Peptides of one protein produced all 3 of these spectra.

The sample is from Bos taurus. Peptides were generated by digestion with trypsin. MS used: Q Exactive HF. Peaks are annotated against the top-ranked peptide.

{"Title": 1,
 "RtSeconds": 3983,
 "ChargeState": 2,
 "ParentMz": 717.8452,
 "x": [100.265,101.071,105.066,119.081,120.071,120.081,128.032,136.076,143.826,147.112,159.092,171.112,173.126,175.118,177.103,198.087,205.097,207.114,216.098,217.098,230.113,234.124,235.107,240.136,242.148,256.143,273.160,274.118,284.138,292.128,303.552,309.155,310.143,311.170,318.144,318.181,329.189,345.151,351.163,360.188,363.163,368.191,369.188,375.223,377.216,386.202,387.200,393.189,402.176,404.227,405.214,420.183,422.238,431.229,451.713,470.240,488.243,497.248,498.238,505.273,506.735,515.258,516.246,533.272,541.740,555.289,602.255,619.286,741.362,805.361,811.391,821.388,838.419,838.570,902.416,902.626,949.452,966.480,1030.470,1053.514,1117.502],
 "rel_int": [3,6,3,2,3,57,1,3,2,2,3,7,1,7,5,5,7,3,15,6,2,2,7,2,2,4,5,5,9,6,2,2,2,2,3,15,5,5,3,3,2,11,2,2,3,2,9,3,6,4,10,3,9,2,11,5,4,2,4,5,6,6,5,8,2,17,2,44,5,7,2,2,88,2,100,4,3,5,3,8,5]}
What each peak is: 902.416 y7+, 838.419 y7-CH4SO+, 120.081 imm F, 619.286 y5+, 555.289 y5-CH4SO+, 318.181 b3+, 216.098 int. SQ, 451.713 y7++, 405.214 b4+, 387.200 b4-H2O+, 284.138 int. PW, 533.272 b5+, 1053.514 y9-CH4SO+, 235.107 int. FS, 205.097 int. GF, 805.361 y6+, 171.112 b2+, 175.118 y1+, 515.258 b5-H2O+, 101.071 imm Q, 506.735 y8-H2O++, 292.128 int. GFS, 217.098 int. FS-H2O, 1117.502 y9+, 516.246 b5-NH3+, 741.362 y6-CH4SO+, 198.087 int. SQ-H2O, 177.103 int. GF-CO, 966.480 y8-CH4SO+, 274.118 int. GFS-H2O, 505.273 a5+, 256.143 int. PW-CO, 159.092 imm W, 393.189 y3+, 1030.470 y8+, 377.216 a4+, 207.114 int. FS-CO, 363.163 int. FSQ, 602.255 y5-NH3+
Leading candidate: LGFSQPWPEAM(+15.99)R (almost certain)

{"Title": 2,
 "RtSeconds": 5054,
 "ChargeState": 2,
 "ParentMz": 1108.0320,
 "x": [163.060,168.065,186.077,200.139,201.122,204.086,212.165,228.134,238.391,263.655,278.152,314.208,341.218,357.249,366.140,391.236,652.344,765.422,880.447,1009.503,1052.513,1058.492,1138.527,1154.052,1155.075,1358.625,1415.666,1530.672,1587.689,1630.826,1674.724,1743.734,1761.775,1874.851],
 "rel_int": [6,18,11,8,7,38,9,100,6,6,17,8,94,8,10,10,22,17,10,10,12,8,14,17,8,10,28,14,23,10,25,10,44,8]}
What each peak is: 228.134 b2+, 341.218 b3+, 1761.775 y16+, 1415.666 y12+, 1674.724 y15+, 1587.689 y14+, 652.344 y5+, 765.422 y6+, 278.152 y2+, 1138.527 y9+, 1530.672 y13+, 1743.734 y16-H2O+, 880.447 y7+, 1009.503 y8+, 391.236 y3+, 1358.625 y11+, 314.208 int. LLS, 200.139 a2+, 1874.851 y17+, 201.122 int. LS
Leading candidate: INLLSSGDGGYEEDINFLMK (almost certain)

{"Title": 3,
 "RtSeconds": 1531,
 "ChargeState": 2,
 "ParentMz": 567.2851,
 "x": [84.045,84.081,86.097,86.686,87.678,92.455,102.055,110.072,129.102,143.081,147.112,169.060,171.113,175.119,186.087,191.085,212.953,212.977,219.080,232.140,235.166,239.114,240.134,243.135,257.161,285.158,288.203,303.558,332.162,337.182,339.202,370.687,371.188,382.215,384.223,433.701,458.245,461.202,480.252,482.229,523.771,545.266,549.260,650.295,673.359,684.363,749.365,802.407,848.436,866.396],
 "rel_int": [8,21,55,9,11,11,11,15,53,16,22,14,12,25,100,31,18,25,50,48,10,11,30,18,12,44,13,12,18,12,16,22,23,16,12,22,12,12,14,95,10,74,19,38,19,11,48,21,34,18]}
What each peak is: 545.266 y5+, 86.097 imm L/I, 219.080 b2+, 232.140 y2+, 191.085 a2+, 175.119 y1+, 84.081 imm K-NH3, 802.407 y7+, 673.359 y6+, 332.162 b3+, 461.202 b4+, 337.182 y6++, 458.245 y8++, 102.055 imm E, 523.771 y9++, 84.045 imm E-H2O
Leading candidate: SMLEKPTDGR (almost certain)
Likely also present: ANVVVTGEESK (2+), giving 147.112 y1+, 186.087 b2+, 384.223 b4+, 650.295 y6+, 749.365 y7+, 848.436 y8+

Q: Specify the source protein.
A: Angiotensin-converting enzyme (ACE, P12820).

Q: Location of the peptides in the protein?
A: SMLEKPTDGR (944-953), INLLSSGDGGYEEDINFLMK (1035-1054), LGFSQPWPEAMR (1173-1184).

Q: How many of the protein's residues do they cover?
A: 42 out of 1306 residues (3%).